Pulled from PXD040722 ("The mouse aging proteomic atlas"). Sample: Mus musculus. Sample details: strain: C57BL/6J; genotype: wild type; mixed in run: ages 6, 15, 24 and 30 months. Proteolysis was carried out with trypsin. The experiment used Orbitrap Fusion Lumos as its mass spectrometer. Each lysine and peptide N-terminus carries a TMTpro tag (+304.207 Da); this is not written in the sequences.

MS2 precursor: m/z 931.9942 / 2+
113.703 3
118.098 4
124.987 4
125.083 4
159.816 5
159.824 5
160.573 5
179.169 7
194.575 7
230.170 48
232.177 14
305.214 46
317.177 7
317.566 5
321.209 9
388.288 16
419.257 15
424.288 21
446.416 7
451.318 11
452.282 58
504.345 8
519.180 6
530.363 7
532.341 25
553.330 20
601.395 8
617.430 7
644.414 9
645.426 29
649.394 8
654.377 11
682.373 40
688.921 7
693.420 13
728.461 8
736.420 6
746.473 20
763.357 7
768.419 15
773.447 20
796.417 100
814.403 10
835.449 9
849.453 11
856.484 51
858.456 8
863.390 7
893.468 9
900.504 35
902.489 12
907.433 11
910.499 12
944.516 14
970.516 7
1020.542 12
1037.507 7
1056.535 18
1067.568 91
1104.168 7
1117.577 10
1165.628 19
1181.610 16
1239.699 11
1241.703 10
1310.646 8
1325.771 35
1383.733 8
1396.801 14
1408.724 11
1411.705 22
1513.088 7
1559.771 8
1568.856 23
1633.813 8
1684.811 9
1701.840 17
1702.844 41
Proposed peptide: FTENPKAGDEF (99%)
Chemical formula: C72[13C]14H129N15[15N]4O26 | Monoisotopic mass: 1861.9707 Da | Precursor mass error: +1.7 ppm | Matched intensity: 46% | Bonds covered: 9 of 10 | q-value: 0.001 | Measured neutral mass: 1861.974 Da | Order not fixed by the main ion series: G8-D9
Annotated peaks: tag ion 305.214, a(1) 424.288, b(1) 452.282, b(2) 553.330, internal PKA 601.395, a(3) 654.377, b(3) 682.373, a(4) 768.419, internal ENPK 773.447, b(4) 796.417, b(10)++ 849.453, b(5) 893.468, internal PKAGDE 902.489, y(6) 970.516, y(7) 1067.568, y(8) 1181.610, y(9) 1310.646, b(6) 1325.771, b(7) 1396.801, y(10) 1411.705, b(9) 1568.856